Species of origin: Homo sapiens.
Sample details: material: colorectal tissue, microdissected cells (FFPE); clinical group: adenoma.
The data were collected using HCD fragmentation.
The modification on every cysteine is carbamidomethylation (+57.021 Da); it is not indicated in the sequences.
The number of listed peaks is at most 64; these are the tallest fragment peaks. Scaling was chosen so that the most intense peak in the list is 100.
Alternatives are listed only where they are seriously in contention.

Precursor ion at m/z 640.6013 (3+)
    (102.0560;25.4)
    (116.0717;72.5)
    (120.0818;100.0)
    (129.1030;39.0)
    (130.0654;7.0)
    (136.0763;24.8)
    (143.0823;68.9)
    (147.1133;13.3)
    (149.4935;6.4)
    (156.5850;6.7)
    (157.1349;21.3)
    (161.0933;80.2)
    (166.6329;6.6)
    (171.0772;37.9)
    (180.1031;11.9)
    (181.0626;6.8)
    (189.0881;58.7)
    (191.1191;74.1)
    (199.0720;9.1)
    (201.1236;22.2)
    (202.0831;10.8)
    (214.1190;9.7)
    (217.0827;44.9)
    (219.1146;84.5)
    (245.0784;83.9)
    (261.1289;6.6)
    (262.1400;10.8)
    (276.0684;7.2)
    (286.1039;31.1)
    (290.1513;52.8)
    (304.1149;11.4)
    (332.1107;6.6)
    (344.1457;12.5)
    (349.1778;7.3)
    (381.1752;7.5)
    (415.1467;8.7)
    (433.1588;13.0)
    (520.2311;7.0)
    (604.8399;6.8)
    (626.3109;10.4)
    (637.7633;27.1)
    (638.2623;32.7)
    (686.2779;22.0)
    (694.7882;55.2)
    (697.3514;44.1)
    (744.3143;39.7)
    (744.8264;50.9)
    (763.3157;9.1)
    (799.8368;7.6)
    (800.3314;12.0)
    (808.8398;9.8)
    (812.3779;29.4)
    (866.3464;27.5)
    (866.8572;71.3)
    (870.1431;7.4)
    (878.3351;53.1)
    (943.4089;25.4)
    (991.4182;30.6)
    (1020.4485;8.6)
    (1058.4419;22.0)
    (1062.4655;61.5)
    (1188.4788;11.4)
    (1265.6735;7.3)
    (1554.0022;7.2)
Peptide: STDEVNSEDMDAYCRK 99%
Modified residues: only the fixed ones | Molecular formula: C75H118N22O33S2 | Theoretical neutral mass: 1918.7673 Da | Error: +7.7 ppm | Bonds covered: 11 of 15 | Protein's organism: Homo sapiens | Precursor neutral mass: 1918.782 Da
Peak labels: a2 161.09, b2 189.09, y11^2+ 694.79, b15-H2O^2+ 878.34, y5 697.35, y12^2+ 744.31, y1-H2O 129.10, b2-H2O 171.08, y10^2+ isotope 638.26, b3-H2O 286.10, y6 812.38, y14^2+ 866.35, y10^2+ 637.76, E immonium 102.06, y7 943.41, Y immonium 136.08, y11-NH3^2+ 686.28, y8 1058.44, y1 147.11, b4 433.16, int(DEV) 344.15, y13-NH3^2+ 800.33, b3 304.11, y4 626.31, y13^2+ 808.84, b4-H2O 415.15, y13-H2O^2+ 799.84, y5^2+ 349.18, int(SED) 332.11